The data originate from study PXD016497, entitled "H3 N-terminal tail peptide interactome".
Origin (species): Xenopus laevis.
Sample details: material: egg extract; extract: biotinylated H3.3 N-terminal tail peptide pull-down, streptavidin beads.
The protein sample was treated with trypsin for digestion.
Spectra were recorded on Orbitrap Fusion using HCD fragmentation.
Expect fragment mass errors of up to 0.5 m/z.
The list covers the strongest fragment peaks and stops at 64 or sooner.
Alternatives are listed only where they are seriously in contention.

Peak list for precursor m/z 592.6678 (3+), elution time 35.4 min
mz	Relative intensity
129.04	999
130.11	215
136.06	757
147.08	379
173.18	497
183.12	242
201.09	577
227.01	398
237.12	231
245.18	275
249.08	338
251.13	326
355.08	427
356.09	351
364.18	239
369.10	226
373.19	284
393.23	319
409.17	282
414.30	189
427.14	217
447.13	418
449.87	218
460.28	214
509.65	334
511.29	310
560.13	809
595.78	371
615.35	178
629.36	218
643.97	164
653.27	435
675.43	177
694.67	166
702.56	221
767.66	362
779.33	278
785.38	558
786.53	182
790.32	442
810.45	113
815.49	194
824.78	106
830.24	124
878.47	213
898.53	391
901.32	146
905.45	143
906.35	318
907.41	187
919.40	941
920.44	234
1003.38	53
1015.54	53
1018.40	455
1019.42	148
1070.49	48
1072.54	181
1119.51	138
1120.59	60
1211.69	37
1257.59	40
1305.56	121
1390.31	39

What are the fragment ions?
y1+ 147.08; y3+ 373.19; y5+ 615.35; y7+ 785.38; y7++ 393.23; y8+ 898.53; y8++ 449.87; y12++ 643.97; y13++ 694.67; y14++ 767.66; y15++ 824.78; b7+ 779.33; b8+ 878.47; b13++ 702.56; y1-H2O+ 129.04; b6-NH3+ 675.43; b15++ or y15-H2O++ 815.49; y7+ isotope 786.53

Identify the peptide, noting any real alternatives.
KLFTSDSVIGLKNPEK, confident, 99%